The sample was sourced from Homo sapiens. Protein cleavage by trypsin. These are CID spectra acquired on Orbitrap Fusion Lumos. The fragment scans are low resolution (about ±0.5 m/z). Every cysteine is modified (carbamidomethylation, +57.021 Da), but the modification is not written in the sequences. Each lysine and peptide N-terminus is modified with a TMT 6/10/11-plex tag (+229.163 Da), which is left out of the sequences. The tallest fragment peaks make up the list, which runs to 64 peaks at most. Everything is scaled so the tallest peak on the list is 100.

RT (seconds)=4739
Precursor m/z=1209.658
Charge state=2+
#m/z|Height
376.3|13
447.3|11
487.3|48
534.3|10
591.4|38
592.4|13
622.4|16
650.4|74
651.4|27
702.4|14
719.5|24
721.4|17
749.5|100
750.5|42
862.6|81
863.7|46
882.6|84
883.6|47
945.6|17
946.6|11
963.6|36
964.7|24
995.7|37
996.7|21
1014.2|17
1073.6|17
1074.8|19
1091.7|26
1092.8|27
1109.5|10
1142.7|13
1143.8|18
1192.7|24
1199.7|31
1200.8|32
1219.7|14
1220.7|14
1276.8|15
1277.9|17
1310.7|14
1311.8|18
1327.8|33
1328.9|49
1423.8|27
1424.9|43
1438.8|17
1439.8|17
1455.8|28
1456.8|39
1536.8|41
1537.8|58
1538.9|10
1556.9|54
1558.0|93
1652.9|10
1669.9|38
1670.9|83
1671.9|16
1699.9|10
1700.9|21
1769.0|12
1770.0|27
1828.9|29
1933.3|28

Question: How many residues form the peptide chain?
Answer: Residue count: 17.

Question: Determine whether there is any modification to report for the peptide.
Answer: No, none.

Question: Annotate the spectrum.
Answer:
376.3 y1
447.3 y2
487.3 b2
534.3 y3
591.4 y4
592.4 y4 M+1
622.4 a3
650.4 b3
651.4 b3 M+1
702.4 y5-NH3
719.5 y5
721.4 a4
749.5 b4
750.5 b4 M+1
862.6 b5
863.7 b5 M+1
882.6 y6
883.6 y6 M+1
945.6 b6-H2O
963.6 b6
964.7 b6 M+1
995.7 y7
996.7 y7 M+1
1073.6 b7-H2O
1091.7 b7
1142.7 y8
1199.7 y9
1200.8 precursor-H2O(2+)
1219.7 b8
1276.8 b9
1310.7 y10-NH3
1327.8 y10
1423.8 b10
1438.8 y11-NH3
1439.8 y11-NH3 M+1
1455.8 y11
1536.8 b11
1556.9 y12
1652.9 y13-NH3
1669.9 y13
1699.9 b12
1769.0 y14

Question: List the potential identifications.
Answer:
#1 QEYVLTQQGFIYQGSAK | firm, 99%

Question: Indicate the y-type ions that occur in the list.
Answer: y1, y2, y3, y4, y5, y6, y7, y8, y9, y10, y11, y12, y13 and y14.

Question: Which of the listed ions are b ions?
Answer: b2, b3, b4, b5, b6, b7, b8, b9, b10, b11 and b12.